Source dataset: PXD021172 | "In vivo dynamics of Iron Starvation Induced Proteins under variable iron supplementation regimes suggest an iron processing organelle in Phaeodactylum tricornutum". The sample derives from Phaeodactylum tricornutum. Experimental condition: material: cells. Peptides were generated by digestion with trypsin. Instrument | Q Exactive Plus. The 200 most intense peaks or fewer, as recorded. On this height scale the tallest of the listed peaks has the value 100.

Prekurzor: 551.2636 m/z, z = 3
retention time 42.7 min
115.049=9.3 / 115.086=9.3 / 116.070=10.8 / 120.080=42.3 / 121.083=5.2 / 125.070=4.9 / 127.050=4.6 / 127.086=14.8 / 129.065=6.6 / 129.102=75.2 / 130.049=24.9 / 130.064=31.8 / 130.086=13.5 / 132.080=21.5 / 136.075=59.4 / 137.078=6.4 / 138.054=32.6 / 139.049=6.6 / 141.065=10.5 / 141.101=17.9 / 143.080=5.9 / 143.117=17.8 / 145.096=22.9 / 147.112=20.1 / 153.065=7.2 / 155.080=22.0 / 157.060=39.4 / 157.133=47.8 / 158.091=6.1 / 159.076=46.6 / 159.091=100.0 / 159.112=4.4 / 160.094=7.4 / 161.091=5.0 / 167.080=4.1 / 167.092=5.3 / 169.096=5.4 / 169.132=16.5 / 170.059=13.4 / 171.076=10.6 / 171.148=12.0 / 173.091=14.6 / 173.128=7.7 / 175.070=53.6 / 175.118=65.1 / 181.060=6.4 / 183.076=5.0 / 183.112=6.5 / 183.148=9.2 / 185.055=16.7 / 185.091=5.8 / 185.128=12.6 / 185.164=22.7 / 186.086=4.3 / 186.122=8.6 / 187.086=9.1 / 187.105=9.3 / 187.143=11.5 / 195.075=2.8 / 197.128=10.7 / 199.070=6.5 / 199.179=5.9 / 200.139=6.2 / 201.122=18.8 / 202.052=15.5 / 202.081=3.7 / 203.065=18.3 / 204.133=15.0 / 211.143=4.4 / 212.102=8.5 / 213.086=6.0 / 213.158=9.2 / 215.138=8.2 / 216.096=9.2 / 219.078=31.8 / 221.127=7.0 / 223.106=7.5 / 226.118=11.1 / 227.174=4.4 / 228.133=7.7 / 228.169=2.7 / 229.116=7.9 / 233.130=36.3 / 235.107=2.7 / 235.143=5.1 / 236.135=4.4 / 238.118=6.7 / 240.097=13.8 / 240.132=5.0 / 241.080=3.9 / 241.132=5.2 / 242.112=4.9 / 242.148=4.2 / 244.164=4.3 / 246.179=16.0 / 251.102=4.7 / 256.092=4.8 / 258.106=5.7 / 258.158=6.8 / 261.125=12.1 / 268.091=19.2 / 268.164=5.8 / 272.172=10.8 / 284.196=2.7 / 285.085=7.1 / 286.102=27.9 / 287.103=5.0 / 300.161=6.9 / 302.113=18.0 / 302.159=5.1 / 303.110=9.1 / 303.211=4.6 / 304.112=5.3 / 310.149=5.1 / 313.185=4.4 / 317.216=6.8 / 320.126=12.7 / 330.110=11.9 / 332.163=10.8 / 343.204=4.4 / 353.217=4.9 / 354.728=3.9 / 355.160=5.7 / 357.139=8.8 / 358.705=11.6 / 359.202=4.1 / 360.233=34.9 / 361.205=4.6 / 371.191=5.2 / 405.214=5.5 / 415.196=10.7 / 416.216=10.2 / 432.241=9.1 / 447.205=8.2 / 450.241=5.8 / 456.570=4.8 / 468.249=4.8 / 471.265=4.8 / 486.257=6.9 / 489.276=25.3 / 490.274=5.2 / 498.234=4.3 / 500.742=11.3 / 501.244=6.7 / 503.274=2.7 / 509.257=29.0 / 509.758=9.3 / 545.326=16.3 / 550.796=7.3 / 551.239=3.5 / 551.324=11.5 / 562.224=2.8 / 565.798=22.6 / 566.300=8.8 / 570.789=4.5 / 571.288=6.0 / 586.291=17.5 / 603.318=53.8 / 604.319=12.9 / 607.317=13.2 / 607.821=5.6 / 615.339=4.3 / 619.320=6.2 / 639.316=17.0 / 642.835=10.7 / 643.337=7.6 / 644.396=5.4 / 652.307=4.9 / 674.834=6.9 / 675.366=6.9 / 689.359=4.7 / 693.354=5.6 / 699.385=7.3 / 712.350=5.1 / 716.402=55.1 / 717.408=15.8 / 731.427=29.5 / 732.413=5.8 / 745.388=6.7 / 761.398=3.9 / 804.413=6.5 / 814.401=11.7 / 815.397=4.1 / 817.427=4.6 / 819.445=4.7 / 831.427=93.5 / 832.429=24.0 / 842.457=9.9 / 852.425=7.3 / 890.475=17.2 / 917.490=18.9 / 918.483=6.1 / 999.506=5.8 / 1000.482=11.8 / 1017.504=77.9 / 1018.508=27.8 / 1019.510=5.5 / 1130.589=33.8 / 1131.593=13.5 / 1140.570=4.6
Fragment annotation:
y1	175.12
y2	303.21
y3	360.23
y4	489.28
y5	603.32
y5²⁺	302.16
y6	716.40
y6²⁺	358.71
y7	831.43
y7²⁺	416.22
y8	1017.50
y8²⁺	509.26
y9	1130.59
y9²⁺	565.80
y10²⁺	639.32
y11²⁺	674.83
b2	203.07
y1-NH3	158.09
y3-NH3	343.20
y4-H2O	471.27
y4-H2O²⁺	236.14
y5-NH3	586.29
y7-NH3	814.40
y8-NH3	1000.48
y8-NH3²⁺	500.74
y10-CH4SO²⁺	607.32
y11-CH4SO²⁺	642.84
b2-H2O	185.06
b3-H2O	286.10
b4-H2O	357.14
a2	175.07
int TAM(+15.99)-H2O	302.11
int TAM(+15.99)	320.13
int AM(+15.99)L	332.16
int LWD	415.20
int M(+15.99)LW	447.21
immonium W	159.09
immonium W 13C	160.09
b3-H2O 13C	287.10
y8-NH3²⁺ 13C	501.24
y8²⁺ 13C	509.76
y9²⁺ 13C	566.30
y5 13C	604.32
y10-CH4SO²⁺ 13C	607.82
y11-CH4SO²⁺ 13C	643.34
y6 13C	717.41
y7-NH3 13C	815.40
y7 13C	832.43
y8 13C	1018.51
y8 13C2	1019.51
y9 13C	1131.59
Match: DSTAM(+15.99)LWDLNEGKR
Posterior probability: 0.99
PTMs: oxidation on M5
Molecular formula: C69H110N20O25S
Intensity explained: 40%
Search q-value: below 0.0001
Organism: Phaeodactylum tricornutum
Observed mass: 1650.769 Da
Order not shown by the fragments: D1-S2